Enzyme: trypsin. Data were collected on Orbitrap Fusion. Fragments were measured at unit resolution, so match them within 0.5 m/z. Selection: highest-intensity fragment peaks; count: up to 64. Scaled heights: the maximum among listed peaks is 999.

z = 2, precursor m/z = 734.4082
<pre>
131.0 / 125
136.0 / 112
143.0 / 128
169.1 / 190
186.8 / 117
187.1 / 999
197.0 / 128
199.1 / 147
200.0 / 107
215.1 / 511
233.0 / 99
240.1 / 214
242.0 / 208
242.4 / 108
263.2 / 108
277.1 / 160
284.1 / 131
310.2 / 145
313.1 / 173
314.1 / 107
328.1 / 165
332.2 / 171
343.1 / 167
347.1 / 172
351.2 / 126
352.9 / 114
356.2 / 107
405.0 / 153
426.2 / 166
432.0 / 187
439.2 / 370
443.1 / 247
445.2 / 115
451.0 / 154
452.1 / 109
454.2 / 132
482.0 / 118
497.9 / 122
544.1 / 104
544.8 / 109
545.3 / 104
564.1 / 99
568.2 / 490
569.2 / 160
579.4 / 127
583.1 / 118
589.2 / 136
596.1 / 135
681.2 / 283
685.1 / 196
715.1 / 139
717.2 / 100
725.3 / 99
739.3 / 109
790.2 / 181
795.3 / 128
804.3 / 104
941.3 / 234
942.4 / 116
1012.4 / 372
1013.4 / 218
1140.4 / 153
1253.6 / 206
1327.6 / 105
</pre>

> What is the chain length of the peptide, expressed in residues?
The peptide has 12 residues.

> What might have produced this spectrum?
TILQAFLLEYEK
Match confidence: 99%

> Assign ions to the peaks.
136.0 [immonium Y] | 187.1 [a2] | 197.0 [b2-H2O] | 215.1 [b2] | 310.2 [b3-H2O] | 328.1 [b3] | 439.2 [y3] | 568.2 [y4] | 569.2 [y4 iso1] | 681.2 [y5] | 725.3 [parent-H2O++] | 941.3 [y7] | 942.4 [y7 iso1] | 1012.4 [y8] | 1013.4 [y8 iso1] | 1140.4 [y9] | 1253.6 [y10]